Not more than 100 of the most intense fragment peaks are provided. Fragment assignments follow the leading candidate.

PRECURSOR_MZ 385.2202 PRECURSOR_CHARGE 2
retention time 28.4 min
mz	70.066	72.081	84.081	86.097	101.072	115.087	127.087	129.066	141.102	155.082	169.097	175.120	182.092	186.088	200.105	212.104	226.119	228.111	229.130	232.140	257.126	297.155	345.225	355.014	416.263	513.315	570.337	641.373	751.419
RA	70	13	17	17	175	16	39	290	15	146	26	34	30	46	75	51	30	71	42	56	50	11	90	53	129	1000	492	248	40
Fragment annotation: {"imm P": 70.066, "imm L/I": 86.097, "a1": 101.072, "internal GP-CO": 127.087, "internal AG": 129.066, "internal PA-CO": 141.102, "internal GP": 155.082, "internal PA": 169.097, "y1": 175.120, "b2-H2O": 182.092, "b2": 200.105, "internal AGP": 226.119, "a3": 229.130, "y2": 232.140, "b3": 257.126, "internal AGPA": 297.155, "y3": 345.225, "y4": 416.263, "y5": 513.315, "y6": 570.337, "y7": 641.373}
Peptide call: QAGPALGR (very high)
PTMs: none
Formula: C32H56N12O10
Theoretical neutral mass: 768.4242 Da
Share of listed intensity explained: 91%
Backbone bonds with an ion: 7 of 7
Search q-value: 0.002
Measured neutral mass: 768.426 Da
Stretches of unproven order: none

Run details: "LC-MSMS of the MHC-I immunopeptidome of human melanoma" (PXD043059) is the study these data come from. The sample was sourced from Homo sapiens. Sample details: extract: MHC class I immunoprecipitated peptides. Note that the peptides were measured with no protease digestion. Spectrometer: orbitrap.